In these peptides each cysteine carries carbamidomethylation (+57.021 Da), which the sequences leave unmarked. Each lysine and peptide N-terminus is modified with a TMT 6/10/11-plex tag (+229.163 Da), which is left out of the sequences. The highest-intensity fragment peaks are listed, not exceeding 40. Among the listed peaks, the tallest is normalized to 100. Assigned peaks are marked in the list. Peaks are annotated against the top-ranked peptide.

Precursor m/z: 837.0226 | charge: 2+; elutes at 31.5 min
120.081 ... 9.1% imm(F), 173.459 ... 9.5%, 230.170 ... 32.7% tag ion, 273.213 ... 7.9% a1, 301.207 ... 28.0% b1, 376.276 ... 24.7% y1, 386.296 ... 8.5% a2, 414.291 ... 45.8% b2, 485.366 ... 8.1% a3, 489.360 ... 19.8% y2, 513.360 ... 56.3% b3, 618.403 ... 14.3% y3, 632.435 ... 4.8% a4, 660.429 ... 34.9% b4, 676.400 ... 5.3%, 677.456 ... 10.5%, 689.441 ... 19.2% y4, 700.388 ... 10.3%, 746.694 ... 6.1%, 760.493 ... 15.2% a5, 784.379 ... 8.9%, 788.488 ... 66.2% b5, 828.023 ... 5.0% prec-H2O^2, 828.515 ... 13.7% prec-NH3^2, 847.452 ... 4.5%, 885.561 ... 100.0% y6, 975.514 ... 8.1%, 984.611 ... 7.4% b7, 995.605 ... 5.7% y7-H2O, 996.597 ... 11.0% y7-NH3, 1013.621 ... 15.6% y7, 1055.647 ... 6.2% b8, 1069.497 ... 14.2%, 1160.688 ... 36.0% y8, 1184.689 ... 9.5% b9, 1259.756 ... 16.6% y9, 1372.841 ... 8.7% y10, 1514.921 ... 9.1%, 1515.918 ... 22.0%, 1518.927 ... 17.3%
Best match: ALVFQPVAELK - high, 99%
Mods: only the fixed ones
Elemental formula: C74[13C]8H135N15[15N]2O19
Calculated mass: 1672.0329 Da
Backbone bonds with an ion: 9 of 10
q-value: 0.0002
From protein: ATP-dependent 6-phosphofructokinase, muscle type (PFKM, P08237)
Observed mass: 1672.031 Da

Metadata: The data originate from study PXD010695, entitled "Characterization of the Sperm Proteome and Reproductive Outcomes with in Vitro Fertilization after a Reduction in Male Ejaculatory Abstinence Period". Biological source: Homo sapiens. Recorded for this sample: material: sperm from semen; clinical group: normal. The peptides result from digestion with trypsin. Instrument: Orbitrap Fusion; fragmentation: HCD.